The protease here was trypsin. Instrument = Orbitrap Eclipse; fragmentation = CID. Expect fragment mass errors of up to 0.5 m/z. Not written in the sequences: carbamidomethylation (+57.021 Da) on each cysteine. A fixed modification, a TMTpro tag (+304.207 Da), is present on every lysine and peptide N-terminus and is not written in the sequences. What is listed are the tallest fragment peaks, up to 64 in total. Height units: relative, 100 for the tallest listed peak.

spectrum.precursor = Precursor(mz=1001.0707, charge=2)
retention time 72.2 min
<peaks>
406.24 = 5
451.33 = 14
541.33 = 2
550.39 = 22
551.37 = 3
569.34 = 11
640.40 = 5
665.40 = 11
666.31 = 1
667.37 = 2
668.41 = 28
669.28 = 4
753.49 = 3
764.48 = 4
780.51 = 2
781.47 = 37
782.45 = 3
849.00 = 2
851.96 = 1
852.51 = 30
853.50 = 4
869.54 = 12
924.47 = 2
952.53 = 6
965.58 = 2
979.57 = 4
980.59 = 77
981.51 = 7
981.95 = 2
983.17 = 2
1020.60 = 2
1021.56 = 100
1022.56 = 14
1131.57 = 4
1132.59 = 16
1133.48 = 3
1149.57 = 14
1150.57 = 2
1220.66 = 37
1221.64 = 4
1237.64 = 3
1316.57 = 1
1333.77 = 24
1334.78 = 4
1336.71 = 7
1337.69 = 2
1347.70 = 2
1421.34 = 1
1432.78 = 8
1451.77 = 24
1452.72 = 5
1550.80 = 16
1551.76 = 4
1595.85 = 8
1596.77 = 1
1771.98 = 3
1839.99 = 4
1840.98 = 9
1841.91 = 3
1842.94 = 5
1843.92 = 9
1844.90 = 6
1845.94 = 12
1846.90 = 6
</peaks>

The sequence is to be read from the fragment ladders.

The neutral mass calculated from the precursor m/z 1001.0707 and charge 2+ is 2000.127 Da.

y ladder as read from the C-terminus, with water plus a proton (19.018) as the base:
y1 451.33: +432.31 = K(+304.21)
y2 550.39: +99.06 = V
y3 665.40: +115.01 = D
y4 764.48: +99.08 = V
y5 924.47: +159.99 = C(+57.02)
y6 1021.56: +97.09 = P
y7 1149.57: +128.01 = Q
y8 1220.66: +71.09 = A
y9 1333.77: +113.11 = L/I
y10 1432.78: +99.01 = V
y11 1595.85: +163.07 = Y
MH+ exceeds the last y ion by 405.28, corresponding to T with the terminal +304.21

b ladder, read from the N-terminal end, beginning with a proton (1.007):
b1 406.24: +405.23 = T with the terminal +304.21
b2 569.34: +163.10 = Y
b3 668.41: +99.07 = V
b4 781.47: +113.06 = L/I
b5 852.51: +71.04 = A
b6 980.59: +128.08 = Q
b8 1237.64: +257.05 = a gap consistent with A + W, or C(+57.02) + P, or E + Q, or R + T
b9 1336.71: +99.07 = V
b10 1451.77: +115.06 = D
b11 1550.80: +99.03 = V
Spacing between the final b ion and MH+ minus water: 432.32 = K(+304.21)

Calculated mass 2000.126 Da; matched peptide TYVIAQPCVDVK. The steps do not tell L from I, so the letters chosen there are not shown by the ladders.

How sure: confident
Ion assignments: 406.24 (b1) | 451.33 (y1) | 541.33 (a2) | 550.39 (y2) | 569.34 (b2) | 640.40 (a3) | 665.40 (y3) | 666.31 (y3 13C) | 668.41 (b3) | 669.28 (b3 13C) | 753.49 (a4) | 764.48 (y4) | 781.47 (b4) | 782.45 (b4 13C) | 852.51 (b5) | 853.50 (b5 13C) | 924.47 (y5) | 952.53 (a6) | 980.59 (b6) | 981.51 (b6 13C) | 1021.56 (y6) | 1022.56 (y6 13C) | 1131.57 (y7-H2O) | 1132.59 (y7-NH3) | 1133.48 (y7-NH3 13C) | 1149.57 (y7) | 1150.57 (y7 13C) | 1220.66 (y8) | 1221.64 (y8 13C) | 1237.64 (b8) | 1333.77 (y9) | 1334.78 (y9 13C) | 1336.71 (b9) | 1337.69 (b9 13C) | 1432.78 (y10) | 1451.77 (b10) | 1452.72 (b10 13C) | 1550.80 (b11) | 1551.76 (b11 13C) | 1595.85 (y11) | 1596.77 (y11 13C)